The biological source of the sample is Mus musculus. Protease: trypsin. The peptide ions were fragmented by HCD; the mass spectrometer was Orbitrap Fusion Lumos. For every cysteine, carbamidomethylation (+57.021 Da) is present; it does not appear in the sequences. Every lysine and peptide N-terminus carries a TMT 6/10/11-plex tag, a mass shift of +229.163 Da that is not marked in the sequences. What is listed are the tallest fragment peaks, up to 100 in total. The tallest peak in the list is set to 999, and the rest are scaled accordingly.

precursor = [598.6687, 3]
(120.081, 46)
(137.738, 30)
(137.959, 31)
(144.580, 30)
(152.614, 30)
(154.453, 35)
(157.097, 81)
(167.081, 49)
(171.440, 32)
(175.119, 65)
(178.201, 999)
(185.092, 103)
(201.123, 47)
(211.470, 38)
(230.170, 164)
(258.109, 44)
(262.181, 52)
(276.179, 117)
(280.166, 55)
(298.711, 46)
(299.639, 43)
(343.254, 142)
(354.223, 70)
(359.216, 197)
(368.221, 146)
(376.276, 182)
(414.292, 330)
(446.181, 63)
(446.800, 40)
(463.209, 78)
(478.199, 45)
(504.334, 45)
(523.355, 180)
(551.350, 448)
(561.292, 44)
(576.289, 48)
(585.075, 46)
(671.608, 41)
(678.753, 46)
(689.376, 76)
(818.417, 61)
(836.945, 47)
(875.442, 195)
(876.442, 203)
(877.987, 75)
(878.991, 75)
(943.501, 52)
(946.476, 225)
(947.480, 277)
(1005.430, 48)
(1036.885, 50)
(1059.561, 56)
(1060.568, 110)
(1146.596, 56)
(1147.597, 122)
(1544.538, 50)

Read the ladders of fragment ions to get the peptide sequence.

The precursor sits at m/z 598.6687 with charge 3+, so the neutral mass is 1792.984 Da.

The y ladder begins at 19.018 (water plus a proton) and is read from the C-terminus:
y1 175.119: +156.101 = R
y3 463.209: +288.090 = a gap that could be C(+57.02) + Q
y4 576.289: +113.080 = L/I
y5 689.376: +113.087 = L/I
y6 818.417: +129.041 = E
y7 875.442: +57.025 = G
y8 946.476: +71.034 = A
y9 1059.561: +113.085 = L/I
y10 1146.596: +87.035 = S
Gap between the last y ion and the whole peptide (MH+): 647.40 = a gap, left open

With a proton (1.007) as the starting point, the b ladder from the N-terminus reads:
b1 343.254: +342.247 = L/I with the terminal +229.16
b2 414.292: +71.038 = A
b3 551.350: +137.058 = H

Given the precursor mass, the b ion at 551.350 and the y ion at 1146.596 break bonds that are 97.05 apart: P

Combined: LAHPSLAGELL<gap 288.090>R. These steps give only the mass of each gap. I and L are not distinguished.

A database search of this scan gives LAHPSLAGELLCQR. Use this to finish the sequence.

Gap 288.090 -> C[Carbamidomethyl]Q (288.089)
The whole peptide comes to 1792.982 Da, against 1792.984 measured.

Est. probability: 99%
Explained peaks:
551.350  b3
414.292  b2
946.476  y8
876.442  y7 isotope
359.216  b5-H2O^2
875.442  y7
523.355  a3
230.170  whole tag
368.221  b5^2
343.254  b1
276.179  b3^2
185.092  internal PS
157.097  internal PS-CO
463.209  y3
689.376  y5
175.119  y1
446.181  y3-NH3
818.417  y6
1059.561  y9
1146.596  y10
167.081  internal PS-H2O
576.289  y4
201.123  internal SL
258.109  internal AGE